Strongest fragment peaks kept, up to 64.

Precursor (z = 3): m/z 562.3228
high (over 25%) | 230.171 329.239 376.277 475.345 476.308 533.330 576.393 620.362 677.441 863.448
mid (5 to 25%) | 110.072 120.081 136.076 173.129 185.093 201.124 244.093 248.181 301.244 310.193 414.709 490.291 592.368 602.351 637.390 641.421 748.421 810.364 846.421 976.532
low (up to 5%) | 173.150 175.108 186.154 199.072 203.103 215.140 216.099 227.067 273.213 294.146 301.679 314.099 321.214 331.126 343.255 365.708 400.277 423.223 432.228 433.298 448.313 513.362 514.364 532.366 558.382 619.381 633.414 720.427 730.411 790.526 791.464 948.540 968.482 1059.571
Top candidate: unassigned

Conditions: The sample analysed here came from Mus musculus. Recorded for this sample: strain: C57BL/6J; material: pancreatic islets.